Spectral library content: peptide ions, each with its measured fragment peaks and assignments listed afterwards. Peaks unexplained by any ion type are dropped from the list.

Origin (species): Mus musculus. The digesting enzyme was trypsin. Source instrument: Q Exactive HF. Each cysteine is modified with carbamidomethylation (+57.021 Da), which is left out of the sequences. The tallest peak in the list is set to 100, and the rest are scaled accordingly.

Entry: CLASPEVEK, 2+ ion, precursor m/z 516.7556
102.055:3 = imm. E
129.102:9 = y1-H2O
130.087:6 = y1-NH3
133.043:17 = a1
147.113:11 = y1
157.134:3 = internal-LA-CO
185.129:4 = internal-LA
227.102:7 = internal-PE
246.127:100 = a2
258.145:6 = y2-H2O
274.122:18 = b2
276.155:7 = y2
314.135:1 = internal-SPE
326.172:8 = internal-PEV
345.159:13 = b3
375.224:7 = y3
385.172:5 = internal-ASPE
413.203:1 = internal-SPEV
455.214:5 = internal-PEVE
507.750:3 = prec-H2O^2
583.307:2 = y5-H2O
601.319:26 = y5
670.339:1 = y6-H2O
688.350:19 = y6
741.379:4 = y7-H2O
759.388:52 = y7
872.471:6 = y8
Estimated probability: 99%